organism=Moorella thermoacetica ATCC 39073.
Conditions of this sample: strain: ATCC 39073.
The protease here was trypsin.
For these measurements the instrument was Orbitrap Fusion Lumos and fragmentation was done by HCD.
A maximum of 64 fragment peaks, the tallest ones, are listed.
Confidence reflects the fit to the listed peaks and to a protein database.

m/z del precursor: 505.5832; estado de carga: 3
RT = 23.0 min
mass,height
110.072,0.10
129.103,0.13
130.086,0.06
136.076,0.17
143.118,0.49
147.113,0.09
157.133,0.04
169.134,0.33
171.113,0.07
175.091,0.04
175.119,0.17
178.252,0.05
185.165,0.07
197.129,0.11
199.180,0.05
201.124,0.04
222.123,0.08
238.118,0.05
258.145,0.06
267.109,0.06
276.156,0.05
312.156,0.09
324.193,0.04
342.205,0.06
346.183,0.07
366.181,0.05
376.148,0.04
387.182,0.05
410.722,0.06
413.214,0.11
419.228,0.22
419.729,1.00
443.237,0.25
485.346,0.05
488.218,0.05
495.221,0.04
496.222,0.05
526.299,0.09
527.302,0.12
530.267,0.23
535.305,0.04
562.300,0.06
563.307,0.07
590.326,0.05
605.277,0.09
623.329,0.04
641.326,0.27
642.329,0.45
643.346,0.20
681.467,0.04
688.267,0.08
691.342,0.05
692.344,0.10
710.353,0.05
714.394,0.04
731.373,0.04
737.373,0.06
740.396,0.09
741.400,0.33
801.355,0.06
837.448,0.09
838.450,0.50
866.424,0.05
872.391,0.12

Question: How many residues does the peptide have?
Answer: Length: 14 residues.

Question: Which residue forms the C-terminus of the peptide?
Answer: Arginine, symbol R.

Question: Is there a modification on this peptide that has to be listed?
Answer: Nope.

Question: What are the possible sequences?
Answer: YQGHSDIALSPNGR (99%)

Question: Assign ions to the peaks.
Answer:
m/z 110.072: Imm-H
m/z 136.076: Imm-Y
m/z 175.119: y1
m/z 222.123: y4++
m/z 346.183: y3
m/z 443.237: y4
m/z 530.267: y5
m/z 643.346: y6
m/z 688.267: b6
m/z 714.394: y7
m/z 801.355: b7
m/z 872.391: b8